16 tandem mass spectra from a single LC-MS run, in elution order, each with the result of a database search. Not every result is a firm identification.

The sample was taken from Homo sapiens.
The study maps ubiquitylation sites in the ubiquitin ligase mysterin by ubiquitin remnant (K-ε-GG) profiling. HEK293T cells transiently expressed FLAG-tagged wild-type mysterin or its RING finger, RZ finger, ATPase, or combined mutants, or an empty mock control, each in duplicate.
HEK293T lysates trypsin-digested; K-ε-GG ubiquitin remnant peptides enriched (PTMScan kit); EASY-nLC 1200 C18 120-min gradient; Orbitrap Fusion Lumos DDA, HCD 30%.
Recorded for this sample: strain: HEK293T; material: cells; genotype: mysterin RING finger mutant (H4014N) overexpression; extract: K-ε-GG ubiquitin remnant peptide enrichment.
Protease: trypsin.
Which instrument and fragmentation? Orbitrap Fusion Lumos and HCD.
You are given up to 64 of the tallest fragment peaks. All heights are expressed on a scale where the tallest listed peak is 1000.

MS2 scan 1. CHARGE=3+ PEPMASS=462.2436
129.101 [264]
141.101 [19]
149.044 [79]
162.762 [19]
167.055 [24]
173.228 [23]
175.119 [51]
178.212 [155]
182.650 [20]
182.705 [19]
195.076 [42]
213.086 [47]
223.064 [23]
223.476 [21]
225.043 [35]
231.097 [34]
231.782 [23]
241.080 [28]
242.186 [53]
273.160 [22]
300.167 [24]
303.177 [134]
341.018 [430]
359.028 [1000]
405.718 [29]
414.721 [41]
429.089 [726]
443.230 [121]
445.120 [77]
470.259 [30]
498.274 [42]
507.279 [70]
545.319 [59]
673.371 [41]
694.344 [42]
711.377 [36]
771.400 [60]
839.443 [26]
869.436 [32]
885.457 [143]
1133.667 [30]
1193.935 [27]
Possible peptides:
- EELKPDQK[GG]QR | 99%
Mods: a diglycine remnant of ubiquitin on K8 | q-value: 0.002 | Protein: Signal recognition particle subunit SRP68 (SRP68, Q9UHB9) | Protein positions: 353-362 | Protein's organism: Homo sapiens
Identified fragments:
  175.119 y1
  231.097 a2
  241.080 b2-H2O
  273.160 y3^2+
  303.177 y2
  443.230 y6^2+
  498.274 y7-H2O^2+
  507.279 y7^2+
  545.319 y3
  673.371 y4
  694.344 b6-H2O
  885.457 y6

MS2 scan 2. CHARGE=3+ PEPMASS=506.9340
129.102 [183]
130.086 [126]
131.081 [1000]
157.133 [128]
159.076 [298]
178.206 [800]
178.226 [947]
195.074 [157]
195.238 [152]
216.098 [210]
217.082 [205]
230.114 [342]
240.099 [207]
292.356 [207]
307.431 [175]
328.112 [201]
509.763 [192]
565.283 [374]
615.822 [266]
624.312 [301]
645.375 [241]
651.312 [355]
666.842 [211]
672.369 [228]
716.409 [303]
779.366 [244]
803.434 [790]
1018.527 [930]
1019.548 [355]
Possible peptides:
- SALTQSQSAK[GG]QQK | 99%
Mods: a diglycine remnant of ubiquitin on K10 | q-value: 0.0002 | Protein: BRCA2-interacting transcriptional repressor EMSY (EMSY, Q7Z589) | Protein positions: 941-953 | Protein's organism: Homo sapiens
Identified fragments:
  129.102 y1-H2O
  130.086 y1-NH3
  131.081 a2
  159.076 b2
  216.098 int. QS
  230.114 int. TQ
  509.763 y8^2+
  565.283 y9-NH3^2+
  624.312 y10^2+
  645.375 y4
  716.409 y5
  803.434 y6
  1018.527 y8

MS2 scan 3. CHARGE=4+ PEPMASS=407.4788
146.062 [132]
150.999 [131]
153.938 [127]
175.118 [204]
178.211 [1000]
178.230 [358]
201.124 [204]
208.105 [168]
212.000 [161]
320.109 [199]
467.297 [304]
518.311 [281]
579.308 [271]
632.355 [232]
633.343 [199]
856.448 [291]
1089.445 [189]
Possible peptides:
- LLDKTTVSHNTK[GG]R | 90%
Mods: a diglycine remnant of ubiquitin on K12 | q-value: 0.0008 | Protein: NADH-cytochrome b5 reductase 1 (CYB5R1, Q9UHQ9) | Protein positions: 51-63 | Protein's organism: Homo sapiens
Identified fragments:
  175.118 y1
  518.311 y3
  579.308 y9^2+
  632.355 y4
  856.448 y6

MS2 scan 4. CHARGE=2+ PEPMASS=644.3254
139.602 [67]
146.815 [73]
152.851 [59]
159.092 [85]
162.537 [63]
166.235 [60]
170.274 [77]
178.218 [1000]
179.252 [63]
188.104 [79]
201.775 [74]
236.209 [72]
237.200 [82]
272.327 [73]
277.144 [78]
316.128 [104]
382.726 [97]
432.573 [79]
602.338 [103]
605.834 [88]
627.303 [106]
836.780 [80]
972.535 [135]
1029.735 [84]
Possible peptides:
- WEQELNAK[GG]R | 90%
Mods: a diglycine remnant of ubiquitin on K8 | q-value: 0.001 | Protein: Histone-lysine N-methyltransferase SUV39H1 (SUV39H1, O43463) | Protein positions: 131-139 | Protein's organism: Homo sapiens
Identified fragments:
  159.092 Imm-W
  316.128 b2
  602.338 y4
  972.535 y7

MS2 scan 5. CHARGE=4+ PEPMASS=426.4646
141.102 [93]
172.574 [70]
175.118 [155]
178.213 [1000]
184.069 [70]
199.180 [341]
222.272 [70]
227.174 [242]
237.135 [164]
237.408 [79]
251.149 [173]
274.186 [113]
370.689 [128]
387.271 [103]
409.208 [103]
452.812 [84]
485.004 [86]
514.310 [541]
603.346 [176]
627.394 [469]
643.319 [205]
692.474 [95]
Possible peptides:
- VHVDC[Carbamidomethyl]M[Oxidation]TSQK[GG]LVR | 90%
Mods: carbamidomethylation on C5, oxidation on M6 and a diglycine remnant of ubiquitin on K10 | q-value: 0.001 | Protein: Multifunctional protein CAD (CAD, P27708) | Protein positions: 1451-1463 | Protein's organism: Homo sapiens
Identified fragments:
  175.118 y1
  237.135 b2
  274.186 y2
  387.271 y3

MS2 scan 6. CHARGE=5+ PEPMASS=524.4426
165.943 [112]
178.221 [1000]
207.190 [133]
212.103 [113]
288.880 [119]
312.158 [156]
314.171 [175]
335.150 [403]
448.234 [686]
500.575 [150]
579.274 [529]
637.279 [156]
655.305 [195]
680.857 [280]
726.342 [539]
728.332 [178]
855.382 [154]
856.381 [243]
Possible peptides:
- AAAHHYGAQC[Carbamidomethyl]DKPNK[GG]EFMLC[Carbamidomethyl]R | 80%
- AAAHHYGAQC[Carbamidomethyl]DK[GG]PNKEFMLC[Carbamidomethyl]R | 10%
These differ only in where the modification sits.
Protein: NADH dehydrogenase [ubiquinone] 1 alpha subcomplex subunit 8 (NDUFA8, P51970) | Protein positions: 27-47 | Protein's organism: Homo sapiens
Identified fragments (first sequence):
  212.103 int. PN
  335.150 y2
  448.234 y3
  579.274 y4
  655.305 precursor^4+
  726.342 y5
  855.382 y6
  856.381 y12^2+

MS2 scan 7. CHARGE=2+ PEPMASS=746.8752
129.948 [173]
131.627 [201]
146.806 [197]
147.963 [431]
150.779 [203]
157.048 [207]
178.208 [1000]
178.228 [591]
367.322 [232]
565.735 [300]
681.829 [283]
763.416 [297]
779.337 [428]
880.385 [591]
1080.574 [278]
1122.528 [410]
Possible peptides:
- ISGLK[GG]TSMAEGER | 90%
Mods: a diglycine remnant of ubiquitin on K5 | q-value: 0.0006 | Protein: DNA-directed RNA polymerases I and III subunit RPAC2 (POLR1D, P0DPB6) | Protein positions: 11-23 | Protein's organism: Homo sapiens
Identified fragments:
  681.829 y12-NH3^2+
  779.337 y7
  880.385 y8
  1122.528 y9

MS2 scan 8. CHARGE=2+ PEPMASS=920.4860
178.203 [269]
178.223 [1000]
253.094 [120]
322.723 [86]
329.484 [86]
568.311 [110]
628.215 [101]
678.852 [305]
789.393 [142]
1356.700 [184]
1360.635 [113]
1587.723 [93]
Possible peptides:
- IEGLAPK[GG]LDPEEMKR | 60%
Identified fragments:
  568.311 int. PK[GG]LD
  678.852 y10^2+
  789.393 y6
  1356.700 y10

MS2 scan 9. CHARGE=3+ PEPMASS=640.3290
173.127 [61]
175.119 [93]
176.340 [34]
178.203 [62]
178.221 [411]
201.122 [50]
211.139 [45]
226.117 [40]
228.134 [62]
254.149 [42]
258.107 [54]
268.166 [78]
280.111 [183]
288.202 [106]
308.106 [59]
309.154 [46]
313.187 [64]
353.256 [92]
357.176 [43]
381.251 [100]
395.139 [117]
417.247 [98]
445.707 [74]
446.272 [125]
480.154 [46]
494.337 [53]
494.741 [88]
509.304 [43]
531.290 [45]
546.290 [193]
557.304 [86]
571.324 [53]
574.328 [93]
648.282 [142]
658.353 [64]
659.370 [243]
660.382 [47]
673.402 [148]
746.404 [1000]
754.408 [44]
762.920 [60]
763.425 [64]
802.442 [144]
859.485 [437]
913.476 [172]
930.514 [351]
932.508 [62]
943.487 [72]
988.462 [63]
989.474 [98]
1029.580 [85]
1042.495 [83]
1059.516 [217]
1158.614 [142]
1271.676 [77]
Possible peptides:
- C[Carbamidomethyl]FSPGVIEVQEVQGK[GG]K | 95%
- C[Carbamidomethyl]FSPGVIEVQEVQGKK[GG] | 5%
These differ only in where the modification sits.
Mods: carbamidomethylation on C1 and a diglycine remnant of ubiquitin on K15 | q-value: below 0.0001 | Protein: DNA-directed RNA polymerases I and III subunit RPAC1 (POLR1C, O15160) | Protein positions: 256-271 | Protein's organism: Homo sapiens
Identified fragments (first sequence):
  254.149 int. PGV
  280.111 a2
  308.106 b2
  357.176 int. EVQ
  395.139 b3
  446.272 y3
  557.304 y4-NH3
  574.328 y4
  648.282 b6
  673.402 y5
  754.408 y13-NH3^2+
  762.920 y13^2+
  763.425 y13^2+ isotope
  802.442 y6
  913.476 y7-NH3
  930.514 y7
  989.474 b9
  1029.580 y8
  1158.614 y9
  1271.676 y10

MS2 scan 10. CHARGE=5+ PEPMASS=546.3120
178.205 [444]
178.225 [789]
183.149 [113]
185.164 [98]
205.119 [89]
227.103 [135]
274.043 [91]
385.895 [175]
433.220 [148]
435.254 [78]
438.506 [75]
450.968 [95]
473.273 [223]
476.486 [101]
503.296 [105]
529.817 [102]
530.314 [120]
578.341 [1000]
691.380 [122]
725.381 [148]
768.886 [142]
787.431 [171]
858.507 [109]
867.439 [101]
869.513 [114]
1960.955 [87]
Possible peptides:
- APIPQKQEILVEPEPLFGAPK[GG]RR | 60%
Identified fragments:
  385.895 y9^3+
  473.273 y7^2+
  503.296 b9^2+
  529.817 y8^2+
  530.314 y8^2+ isotope
  578.341 y9^2+
  691.380 y11^2+

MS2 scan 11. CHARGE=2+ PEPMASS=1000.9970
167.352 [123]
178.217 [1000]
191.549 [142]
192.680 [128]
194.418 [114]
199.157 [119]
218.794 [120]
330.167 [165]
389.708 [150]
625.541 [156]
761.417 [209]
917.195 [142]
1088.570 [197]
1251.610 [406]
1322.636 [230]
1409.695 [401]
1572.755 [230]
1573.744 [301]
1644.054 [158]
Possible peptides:
- SIEVYSAYNNVK[GG]AC[Carbamidomethyl]LR | 90%
Mods: a diglycine remnant of ubiquitin on K12 and carbamidomethylation on C14 | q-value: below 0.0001 | Protein: ATPase WRNIP1 (WRNIP1, Q96S55) | Protein positions: 590-605 | Protein's organism: Homo sapiens
Identified fragments:
  330.167 b3
  761.417 y5
  1088.570 y8
  1251.610 y9
  1409.695 y11
  1572.755 y12

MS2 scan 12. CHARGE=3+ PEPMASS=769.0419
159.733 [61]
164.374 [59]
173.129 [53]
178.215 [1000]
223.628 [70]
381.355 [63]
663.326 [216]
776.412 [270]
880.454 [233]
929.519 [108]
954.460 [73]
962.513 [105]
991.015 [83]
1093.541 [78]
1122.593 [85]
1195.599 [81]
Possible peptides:
- DAPLC[Carbamidomethyl]K[GG]QEGVMSVLTVC[Carbamidomethyl]QR | 60%
Identified fragments:
  663.326 y5
  776.412 y6
  962.513 y8
  1093.541 y9

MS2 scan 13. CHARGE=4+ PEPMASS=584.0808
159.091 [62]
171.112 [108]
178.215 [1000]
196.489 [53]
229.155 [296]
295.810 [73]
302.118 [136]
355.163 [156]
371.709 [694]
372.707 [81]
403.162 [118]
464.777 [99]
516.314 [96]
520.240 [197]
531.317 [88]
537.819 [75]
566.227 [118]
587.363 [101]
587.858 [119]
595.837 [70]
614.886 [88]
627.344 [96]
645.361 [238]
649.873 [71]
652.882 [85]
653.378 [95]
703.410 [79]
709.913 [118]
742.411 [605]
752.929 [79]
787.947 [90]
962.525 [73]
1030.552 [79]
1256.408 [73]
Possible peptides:
- VAIK[GG]ANIVHLMLSSPEQIQK | 90%
Mods: a diglycine remnant of ubiquitin on K4 | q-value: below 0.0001 | Protein: Exportin-2 (CSE1L, P55060) | Protein positions: 90-109 | Protein's organism: Homo sapiens
Identified fragments:
  171.112 b2
  355.163 int. PEQ
  371.709 y6^2+
  516.314 y4
  587.363 b10^2+
  627.344 y5-H2O
  645.361 y5
  652.882 b11^2+
  742.411 y6
  752.929 b13^2+
  787.947 b14-NH3^2+

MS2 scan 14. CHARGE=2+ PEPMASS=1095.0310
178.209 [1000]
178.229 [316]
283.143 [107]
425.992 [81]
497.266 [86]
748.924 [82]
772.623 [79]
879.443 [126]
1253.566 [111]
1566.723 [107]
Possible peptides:
- YFLQAAK[GG]QMDSNWTLMK | 60%
Identified fragments:
  283.143 a2
  879.443 y7
  1253.566 y10
  1566.723 y12

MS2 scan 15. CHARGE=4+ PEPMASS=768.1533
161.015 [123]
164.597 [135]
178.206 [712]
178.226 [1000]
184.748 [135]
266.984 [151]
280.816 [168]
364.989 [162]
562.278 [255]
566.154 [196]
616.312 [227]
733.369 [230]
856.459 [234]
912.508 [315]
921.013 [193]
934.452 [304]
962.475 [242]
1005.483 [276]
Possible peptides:
- FFSHTLTQILTHSPVLK[GG]ASDAVQMQR | 60%
Identified fragments:
  562.278 y4
  733.369 b6
  934.452 y8
  962.475 b8
  1005.483 y9

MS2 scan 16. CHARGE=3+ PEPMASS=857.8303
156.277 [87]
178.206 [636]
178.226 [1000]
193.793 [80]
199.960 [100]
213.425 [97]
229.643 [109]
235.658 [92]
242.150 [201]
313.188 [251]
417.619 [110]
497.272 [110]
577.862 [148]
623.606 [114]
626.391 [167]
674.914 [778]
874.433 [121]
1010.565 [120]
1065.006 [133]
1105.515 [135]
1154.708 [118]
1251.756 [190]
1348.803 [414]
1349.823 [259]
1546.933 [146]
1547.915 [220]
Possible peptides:
- LQALQEAGLTPTPPPSLKELLIK[GG] | 50%
- LQALQEAGLTPTPPPSLK[GG]ELLIK | 40%
These differ only in where the modification sits.
Protein: Sorting nexin-21 (SNX21, Q969T3) | Protein positions: 347-369 | Protein's organism: Homo sapiens
Identified fragments (first sequence):
  242.150 b2
  313.188 b3
  577.862 y9^2+
  626.391 y10^2+
  674.914 y11^2+
  1154.708 y9
  1251.756 y10
  1348.803 y11
  1546.933 y13